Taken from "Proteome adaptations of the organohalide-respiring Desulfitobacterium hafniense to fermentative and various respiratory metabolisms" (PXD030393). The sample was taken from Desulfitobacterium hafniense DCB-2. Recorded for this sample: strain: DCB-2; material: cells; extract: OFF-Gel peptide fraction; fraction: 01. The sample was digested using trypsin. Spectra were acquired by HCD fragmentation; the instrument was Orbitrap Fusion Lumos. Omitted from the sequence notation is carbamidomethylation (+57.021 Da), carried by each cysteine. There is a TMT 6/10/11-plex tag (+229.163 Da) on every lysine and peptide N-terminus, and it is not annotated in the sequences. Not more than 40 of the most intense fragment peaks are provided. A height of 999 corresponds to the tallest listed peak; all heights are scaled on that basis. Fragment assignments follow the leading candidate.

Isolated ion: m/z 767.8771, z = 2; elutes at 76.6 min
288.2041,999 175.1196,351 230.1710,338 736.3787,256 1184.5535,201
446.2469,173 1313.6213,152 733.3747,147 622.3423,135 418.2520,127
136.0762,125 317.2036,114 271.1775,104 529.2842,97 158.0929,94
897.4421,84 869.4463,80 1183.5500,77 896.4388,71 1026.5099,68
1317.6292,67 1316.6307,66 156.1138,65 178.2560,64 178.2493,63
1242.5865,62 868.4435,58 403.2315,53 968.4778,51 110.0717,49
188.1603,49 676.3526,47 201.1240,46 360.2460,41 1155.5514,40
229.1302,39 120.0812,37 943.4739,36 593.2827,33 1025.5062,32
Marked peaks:
- y1 +R, 175.1196
- y2 +L, 288.2041
- y3 +D, 403.2315
- b1 +S, 317.2036
- b2 +E, 446.2469
- b3 +M[+15.9949], 593.2827
- y1-NH3, 158.0929
- y2-NH3, 271.1775
- y9-CH4SO, 1025.5062
- b3-CH4SO, 529.2842
- b4-CH4SO, 676.3526
- b5-CH4SO, 733.3747
- b6-CH4SO, 896.4388
- b9-CH4SO, 1183.5500
- a2, 418.2520
- imm. F, 120.0812
- imm. Y, 136.0762
- whole tag, 230.1710
Peptide: SEM[+15.9949]FGYATDLR (confidence 0.99)
Mods: oxidation on M3; Molecular formula: C64[13C]4H104N15[15N]O22S; Error: +3.9 ppm; Explained intensity: 63%; Cleavages seen: 6 of 10; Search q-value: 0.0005; Protein: Elongation factor G (fusA, B8G1W3); Position in protein: 648-658; Organism: Desulfitobacterium hafniense; Termini: one end was not made by the enzyme